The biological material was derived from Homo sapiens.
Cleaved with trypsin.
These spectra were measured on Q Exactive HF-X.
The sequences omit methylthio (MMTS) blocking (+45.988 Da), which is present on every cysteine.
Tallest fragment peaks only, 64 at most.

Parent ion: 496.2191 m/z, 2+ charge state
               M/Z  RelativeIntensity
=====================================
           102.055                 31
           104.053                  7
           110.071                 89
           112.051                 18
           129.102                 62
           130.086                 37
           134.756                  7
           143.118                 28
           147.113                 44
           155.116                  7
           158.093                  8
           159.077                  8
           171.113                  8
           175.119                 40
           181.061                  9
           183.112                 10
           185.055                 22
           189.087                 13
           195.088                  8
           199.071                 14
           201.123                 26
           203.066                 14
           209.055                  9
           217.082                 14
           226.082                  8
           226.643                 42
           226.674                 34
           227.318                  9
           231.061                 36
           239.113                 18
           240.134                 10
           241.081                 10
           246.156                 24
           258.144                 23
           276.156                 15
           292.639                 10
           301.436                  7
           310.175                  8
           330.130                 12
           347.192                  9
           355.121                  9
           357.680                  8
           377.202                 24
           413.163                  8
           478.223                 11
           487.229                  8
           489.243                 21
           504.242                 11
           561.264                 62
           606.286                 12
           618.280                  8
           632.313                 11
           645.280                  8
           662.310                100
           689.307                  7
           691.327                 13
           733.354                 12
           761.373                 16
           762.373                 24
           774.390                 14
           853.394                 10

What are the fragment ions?
175.119 y1; 246.156 y2; 504.242 y4; 561.264 y5; 662.310 y6; 761.373 y7; 231.061 b2; 330.130 b3; 158.093 y1-17; 645.280 y6-17; 413.163 b4-18; 203.066 a2; 240.134 VTG-18 internal; 258.144 VTG internal; 102.055 immonium E

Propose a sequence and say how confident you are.
DDVTGEEAR [0.99]

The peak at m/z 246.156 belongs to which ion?
m/z: 246.156 | Ion: y2 | Description: the last 2 residues (AR), charge 1+

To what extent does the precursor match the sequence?
-1.8 ppm, based on a calculated m/z of 496.2200.